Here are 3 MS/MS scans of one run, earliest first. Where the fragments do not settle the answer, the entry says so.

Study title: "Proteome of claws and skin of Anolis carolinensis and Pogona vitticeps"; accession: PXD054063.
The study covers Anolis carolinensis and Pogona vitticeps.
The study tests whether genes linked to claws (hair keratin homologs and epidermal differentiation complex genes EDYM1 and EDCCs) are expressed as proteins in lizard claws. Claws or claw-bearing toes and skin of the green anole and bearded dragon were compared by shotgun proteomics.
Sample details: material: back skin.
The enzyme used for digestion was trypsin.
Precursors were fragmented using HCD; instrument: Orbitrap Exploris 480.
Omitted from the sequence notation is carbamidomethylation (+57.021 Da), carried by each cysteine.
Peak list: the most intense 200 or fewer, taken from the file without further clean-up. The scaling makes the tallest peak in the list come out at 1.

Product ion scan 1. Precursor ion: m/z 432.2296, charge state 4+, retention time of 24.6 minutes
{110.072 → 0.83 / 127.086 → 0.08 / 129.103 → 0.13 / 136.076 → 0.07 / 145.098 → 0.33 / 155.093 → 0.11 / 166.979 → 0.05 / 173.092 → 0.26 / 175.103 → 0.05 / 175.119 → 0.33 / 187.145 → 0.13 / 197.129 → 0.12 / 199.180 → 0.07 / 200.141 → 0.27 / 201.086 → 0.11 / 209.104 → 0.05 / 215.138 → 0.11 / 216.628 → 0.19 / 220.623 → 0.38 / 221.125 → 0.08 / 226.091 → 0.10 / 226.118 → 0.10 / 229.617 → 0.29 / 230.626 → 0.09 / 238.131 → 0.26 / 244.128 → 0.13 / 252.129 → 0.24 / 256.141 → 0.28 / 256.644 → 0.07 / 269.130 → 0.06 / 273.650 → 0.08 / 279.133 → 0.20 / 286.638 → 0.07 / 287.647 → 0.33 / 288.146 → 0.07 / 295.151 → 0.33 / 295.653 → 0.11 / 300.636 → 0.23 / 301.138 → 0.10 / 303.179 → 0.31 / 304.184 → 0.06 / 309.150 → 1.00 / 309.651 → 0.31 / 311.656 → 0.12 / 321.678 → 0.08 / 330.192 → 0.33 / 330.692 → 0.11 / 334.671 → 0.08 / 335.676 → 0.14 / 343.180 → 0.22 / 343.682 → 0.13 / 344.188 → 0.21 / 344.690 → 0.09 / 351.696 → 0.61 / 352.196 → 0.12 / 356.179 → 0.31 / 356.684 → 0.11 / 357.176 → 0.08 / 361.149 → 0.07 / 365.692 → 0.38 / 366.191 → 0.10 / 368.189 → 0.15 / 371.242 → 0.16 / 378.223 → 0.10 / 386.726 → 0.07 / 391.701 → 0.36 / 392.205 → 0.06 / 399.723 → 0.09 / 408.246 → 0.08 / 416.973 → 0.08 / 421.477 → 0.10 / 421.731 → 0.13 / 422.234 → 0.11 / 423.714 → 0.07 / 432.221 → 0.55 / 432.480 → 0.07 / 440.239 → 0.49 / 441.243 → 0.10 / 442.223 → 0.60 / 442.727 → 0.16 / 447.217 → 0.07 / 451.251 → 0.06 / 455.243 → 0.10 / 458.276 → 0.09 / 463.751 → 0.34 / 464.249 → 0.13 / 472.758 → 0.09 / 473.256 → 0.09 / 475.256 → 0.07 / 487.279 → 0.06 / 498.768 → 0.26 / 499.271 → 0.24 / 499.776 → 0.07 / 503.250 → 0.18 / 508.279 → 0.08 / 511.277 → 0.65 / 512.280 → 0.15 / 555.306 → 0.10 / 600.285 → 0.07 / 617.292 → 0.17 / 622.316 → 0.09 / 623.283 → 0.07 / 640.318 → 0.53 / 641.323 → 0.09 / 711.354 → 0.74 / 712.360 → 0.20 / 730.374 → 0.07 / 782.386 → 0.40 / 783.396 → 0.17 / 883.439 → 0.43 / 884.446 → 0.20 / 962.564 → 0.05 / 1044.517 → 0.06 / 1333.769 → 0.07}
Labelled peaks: 110.072 immonium H; 145.098 TA-28 internal; 173.092 TA internal; 175.119 y(1); 187.145 IT-28 internal; 197.129 IT-18 internal; 201.086 AE internal; 209.104 AH internal; 215.138 IT internal; 220.623 y(3)(2+); 221.125 y(3)(2+) M+1; 244.128 b(6)(3+); 252.129 b(4)(2+); 256.141 y(4)(2+); 256.644 y(4)(2+) M+1; 295.151 y(8)(3+); 300.636 b(5)-17(2+); 301.138 b(5)-17(2+) M+1; 303.179 y(2); 304.184 y(2) M+1; 309.150 b(5)(2+); 309.651 b(5)(2+) M+1; 311.656 y(5)-18(2+); 356.179 y(6)(2+); 356.684 y(6)(2+) M+1; 357.176 b(6)-17(2+); 365.692 b(6)(2+); 366.191 K(+43.01)GH internal; 391.701 y(7)(2+); 392.205 y(7)(2+) M+1; 440.239 y(3); 441.243 y(3) M+1; 442.223 y(8)(2+); 442.727 y(8)(2+) M+1; 463.751 b(8)-18(2+); 464.249 b(8)-18(2+) M+1; 472.758 b(8)(2+); 473.256 y(13)(3+); 475.256 a(4); 498.768 y(9)(2+); 499.271 y(9)(2+) M+1; 499.776 y(9)(2+) M+2; 503.250 b(4); 508.279 b(9)(2+); 511.277 y(4); 512.280 y(4) M+1; 555.306 y(10)(2+); 617.292 b(5); 622.316 y(5)-18; 623.283 y(5)-17; 640.318 y(5); 641.323 y(5) M+1; 711.354 y(6); 712.360 y(6) M+1; 730.374 b(6); 782.386 y(7); 783.396 y(7) M+1; 883.439 y(8); 884.446 y(8) M+1
Match: HK(+43.01)GHNIITAAEAHQR
Posterior probability: 70%
Other candidates: (+43.01)-HKGHNIITAAEAHQR 15%
Observed mass: 1724.889 Da

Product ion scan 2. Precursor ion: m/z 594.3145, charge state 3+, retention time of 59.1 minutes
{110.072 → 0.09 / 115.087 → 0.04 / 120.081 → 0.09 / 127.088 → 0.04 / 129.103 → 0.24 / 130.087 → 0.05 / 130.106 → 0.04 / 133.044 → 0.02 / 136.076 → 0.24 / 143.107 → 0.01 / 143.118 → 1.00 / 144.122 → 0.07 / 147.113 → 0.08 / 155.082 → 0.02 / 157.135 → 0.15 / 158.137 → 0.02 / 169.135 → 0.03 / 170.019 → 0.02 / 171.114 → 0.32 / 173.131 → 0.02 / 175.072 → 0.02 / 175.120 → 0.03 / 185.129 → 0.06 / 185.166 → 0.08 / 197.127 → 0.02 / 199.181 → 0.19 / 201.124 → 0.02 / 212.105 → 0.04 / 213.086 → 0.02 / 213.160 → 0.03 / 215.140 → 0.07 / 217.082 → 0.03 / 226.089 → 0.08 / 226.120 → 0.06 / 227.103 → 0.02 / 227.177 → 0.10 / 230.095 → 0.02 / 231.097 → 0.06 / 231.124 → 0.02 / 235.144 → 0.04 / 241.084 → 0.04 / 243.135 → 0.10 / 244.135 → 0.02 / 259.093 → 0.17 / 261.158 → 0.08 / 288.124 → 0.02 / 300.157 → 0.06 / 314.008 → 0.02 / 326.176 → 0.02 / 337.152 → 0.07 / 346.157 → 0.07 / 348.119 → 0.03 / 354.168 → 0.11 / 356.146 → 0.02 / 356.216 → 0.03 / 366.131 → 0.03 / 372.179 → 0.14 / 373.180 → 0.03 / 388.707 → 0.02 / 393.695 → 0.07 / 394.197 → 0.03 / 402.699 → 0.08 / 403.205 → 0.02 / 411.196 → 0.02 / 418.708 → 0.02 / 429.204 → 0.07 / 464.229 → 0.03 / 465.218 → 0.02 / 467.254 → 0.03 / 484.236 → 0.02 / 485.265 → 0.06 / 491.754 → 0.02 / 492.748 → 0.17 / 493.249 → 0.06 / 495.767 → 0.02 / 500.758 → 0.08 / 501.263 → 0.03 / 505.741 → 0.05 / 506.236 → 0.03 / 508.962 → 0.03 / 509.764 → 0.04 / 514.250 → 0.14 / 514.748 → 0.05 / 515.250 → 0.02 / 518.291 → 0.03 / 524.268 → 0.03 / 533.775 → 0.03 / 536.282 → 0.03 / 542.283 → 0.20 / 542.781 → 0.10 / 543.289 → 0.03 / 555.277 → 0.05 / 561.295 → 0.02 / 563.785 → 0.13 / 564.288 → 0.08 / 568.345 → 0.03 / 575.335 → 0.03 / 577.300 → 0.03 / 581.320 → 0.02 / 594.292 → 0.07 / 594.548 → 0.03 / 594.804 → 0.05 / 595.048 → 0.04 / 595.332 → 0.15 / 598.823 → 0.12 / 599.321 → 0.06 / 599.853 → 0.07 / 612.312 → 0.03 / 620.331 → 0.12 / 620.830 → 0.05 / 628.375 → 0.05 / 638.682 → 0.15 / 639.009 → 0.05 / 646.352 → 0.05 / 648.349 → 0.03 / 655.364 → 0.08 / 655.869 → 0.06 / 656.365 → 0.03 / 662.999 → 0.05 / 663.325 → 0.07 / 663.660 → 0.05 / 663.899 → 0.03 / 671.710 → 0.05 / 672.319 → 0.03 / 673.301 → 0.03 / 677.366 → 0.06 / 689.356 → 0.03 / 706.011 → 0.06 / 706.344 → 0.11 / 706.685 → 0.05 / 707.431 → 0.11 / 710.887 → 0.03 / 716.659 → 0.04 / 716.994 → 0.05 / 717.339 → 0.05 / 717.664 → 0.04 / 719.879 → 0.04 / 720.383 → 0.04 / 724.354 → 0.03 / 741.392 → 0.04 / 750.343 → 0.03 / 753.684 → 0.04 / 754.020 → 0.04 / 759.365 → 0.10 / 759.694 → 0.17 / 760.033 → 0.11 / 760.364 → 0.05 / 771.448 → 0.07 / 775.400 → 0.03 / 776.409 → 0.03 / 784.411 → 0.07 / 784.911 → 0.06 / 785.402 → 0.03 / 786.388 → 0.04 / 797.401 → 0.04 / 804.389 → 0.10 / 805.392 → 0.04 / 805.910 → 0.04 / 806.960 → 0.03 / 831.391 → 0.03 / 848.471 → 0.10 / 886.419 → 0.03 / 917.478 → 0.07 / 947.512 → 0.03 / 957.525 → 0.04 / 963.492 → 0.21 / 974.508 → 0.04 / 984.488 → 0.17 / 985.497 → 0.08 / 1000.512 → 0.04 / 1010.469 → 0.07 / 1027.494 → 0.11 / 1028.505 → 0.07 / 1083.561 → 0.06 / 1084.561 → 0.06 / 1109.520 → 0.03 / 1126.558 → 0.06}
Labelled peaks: 110.072 immonium H; 129.103 y(1)-18; 130.087 y(1)-17; 130.106 y(1)-18 M+1; 143.118 a(2); 144.122 a(2) M+1; 147.113 y(1); 171.114 b(2); 261.158 y(2); 300.157 b(3); 354.168 IEE-18 internal; 356.216 ELL internal; 372.179 IEE internal; 373.180 IEE internal M+1; 429.204 b(4); 485.265 IEEL internal; 505.741 y(9)-17(2+); 514.250 y(9)(2+); 514.748 y(9)(2+) M+1; 515.250 y(9)(2+) M+2; 524.268 b(5)-18; 542.283 b(5); 543.289 y(4)-18; 555.277 y(10)-17(2+); 561.295 y(4); 563.785 y(10)(2+); 564.288 y(10)(2+) M+1; 620.331 y(11)(2+); 620.830 y(11)(2+) M+1; 655.364 b(6); 656.365 b(6) M+1; 689.356 y(5); 741.392 y(13)(2+); 797.401 y(14)-17(2+); 805.910 y(14)(2+); 1010.469 y(9)-17; 1027.494 y(9); 1028.505 y(9) M+1; 1126.558 y(10)
Match: GIEELLVGGSHQK(+43.01)ENK
Posterior probability: 60%
Observed mass: 1779.922 Da

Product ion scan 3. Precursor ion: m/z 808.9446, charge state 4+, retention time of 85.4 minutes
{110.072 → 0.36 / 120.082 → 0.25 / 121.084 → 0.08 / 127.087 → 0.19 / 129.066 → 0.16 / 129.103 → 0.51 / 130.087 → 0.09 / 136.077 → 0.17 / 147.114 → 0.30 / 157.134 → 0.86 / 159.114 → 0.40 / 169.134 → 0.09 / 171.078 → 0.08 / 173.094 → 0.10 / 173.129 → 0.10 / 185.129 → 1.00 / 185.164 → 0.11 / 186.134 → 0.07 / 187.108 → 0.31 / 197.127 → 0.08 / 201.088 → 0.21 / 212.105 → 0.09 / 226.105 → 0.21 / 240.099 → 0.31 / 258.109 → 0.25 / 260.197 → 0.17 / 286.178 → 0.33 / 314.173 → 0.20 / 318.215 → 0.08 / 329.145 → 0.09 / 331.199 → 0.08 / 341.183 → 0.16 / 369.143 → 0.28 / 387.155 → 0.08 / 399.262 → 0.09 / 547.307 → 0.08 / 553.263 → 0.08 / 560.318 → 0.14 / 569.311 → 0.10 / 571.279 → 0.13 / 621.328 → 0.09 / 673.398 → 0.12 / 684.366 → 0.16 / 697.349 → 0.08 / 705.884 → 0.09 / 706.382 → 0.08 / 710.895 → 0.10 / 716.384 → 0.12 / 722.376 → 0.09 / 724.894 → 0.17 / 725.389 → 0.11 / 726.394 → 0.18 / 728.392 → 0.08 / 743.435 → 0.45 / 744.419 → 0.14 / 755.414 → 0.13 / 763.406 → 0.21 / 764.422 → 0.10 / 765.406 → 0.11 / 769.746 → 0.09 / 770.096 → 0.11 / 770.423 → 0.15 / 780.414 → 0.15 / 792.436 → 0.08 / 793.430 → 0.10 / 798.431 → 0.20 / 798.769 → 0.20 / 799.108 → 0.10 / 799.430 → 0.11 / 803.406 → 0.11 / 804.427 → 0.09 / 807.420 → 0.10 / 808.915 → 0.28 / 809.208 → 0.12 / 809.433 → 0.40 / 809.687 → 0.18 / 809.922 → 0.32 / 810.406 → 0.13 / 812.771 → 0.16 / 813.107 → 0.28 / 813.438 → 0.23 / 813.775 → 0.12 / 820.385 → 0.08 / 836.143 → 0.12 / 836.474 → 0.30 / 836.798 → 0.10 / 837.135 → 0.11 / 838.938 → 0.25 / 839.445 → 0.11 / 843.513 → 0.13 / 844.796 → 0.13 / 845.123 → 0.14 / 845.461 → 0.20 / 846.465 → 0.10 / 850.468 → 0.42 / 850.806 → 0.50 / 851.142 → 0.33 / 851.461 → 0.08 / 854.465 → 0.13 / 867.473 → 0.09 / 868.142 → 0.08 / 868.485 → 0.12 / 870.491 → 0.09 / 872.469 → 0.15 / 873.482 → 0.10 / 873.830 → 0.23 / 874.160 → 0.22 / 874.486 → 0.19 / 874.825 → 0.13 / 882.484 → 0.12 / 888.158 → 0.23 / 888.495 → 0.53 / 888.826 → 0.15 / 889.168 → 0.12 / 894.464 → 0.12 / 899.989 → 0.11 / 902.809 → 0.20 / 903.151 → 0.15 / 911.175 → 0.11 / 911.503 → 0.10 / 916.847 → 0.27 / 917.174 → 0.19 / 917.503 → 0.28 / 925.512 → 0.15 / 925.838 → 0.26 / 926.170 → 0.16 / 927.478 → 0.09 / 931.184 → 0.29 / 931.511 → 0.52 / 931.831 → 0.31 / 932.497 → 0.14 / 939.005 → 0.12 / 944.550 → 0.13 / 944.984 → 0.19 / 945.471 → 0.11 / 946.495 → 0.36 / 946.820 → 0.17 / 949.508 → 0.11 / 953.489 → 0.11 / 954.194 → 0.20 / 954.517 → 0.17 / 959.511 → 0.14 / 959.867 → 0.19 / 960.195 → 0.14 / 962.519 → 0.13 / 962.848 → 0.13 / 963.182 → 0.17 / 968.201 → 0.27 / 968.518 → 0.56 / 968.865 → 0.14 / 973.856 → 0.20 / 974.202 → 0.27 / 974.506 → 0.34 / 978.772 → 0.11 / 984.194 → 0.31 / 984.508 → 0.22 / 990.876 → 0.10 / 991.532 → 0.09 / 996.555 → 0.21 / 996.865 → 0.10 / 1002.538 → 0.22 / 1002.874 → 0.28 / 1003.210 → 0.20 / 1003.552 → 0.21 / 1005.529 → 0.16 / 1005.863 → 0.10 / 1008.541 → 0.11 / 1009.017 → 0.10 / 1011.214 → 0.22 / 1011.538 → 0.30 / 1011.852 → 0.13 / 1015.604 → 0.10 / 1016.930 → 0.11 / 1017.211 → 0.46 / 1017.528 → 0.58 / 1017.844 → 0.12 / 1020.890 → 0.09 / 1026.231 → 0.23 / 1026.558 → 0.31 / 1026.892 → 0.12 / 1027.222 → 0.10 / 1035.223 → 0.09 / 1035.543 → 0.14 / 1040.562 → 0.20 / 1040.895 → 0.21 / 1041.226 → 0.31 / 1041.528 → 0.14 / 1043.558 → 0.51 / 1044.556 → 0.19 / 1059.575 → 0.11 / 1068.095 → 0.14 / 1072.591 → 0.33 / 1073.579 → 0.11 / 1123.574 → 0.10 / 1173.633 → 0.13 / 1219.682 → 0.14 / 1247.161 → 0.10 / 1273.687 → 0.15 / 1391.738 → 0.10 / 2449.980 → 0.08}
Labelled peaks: 110.072 immonium H; 129.103 y(1)-18; 130.087 y(1)-17; 147.114 y(1); 157.134 a(2); 185.129 b(2); 186.134 b(2) M+1; 286.178 a(3); 314.173 b(3); 318.215 y(2); 329.145 AEQ internal; 369.143 EQE-18 internal; 387.155 EQE internal; 553.263 b(5)-18; 560.318 y(4); 571.279 b(5); 673.398 y(5); 684.366 b(6); 705.884 y(12)(2+); 706.382 y(12)(2+) M+1; 769.746 y(20)(3+); 780.414 b(7)-17; 804.427 parent-18(4+); 812.771 y(21)(3+); 813.107 y(21)(3+) M+1; 813.438 y(21)(3+) M+2; 813.775 y(21)(3+) M+3; 843.513 y(7); 850.468 y(22)(3+); 850.806 y(22)(3+) M+1; 851.142 y(22)(3+) M+2; 867.473 y(15)-17(2+); 888.158 y(23)(3+); 888.495 y(23)(3+) M+1; 888.826 y(23)(3+) M+2; 889.168 y(23)(3+) M+3; 925.512 y(16)(2+); 931.184 y(24)(3+); 931.511 y(24)(3+) M+1; 944.550 y(8); 973.856 y(25)(3+); 1040.562 y(27)(3+); 1040.895 y(27)(3+) M+1; 1041.226 y(27)(3+) M+2; 1059.575 y(18)-17(2+); 1068.095 y(18)(2+); 1273.687 y(11)
Match: LAEQELLEATERVNLLHSQNTGLINQK(+43.01)K
Posterior probability: 70%
Observed mass: 3231.749 Da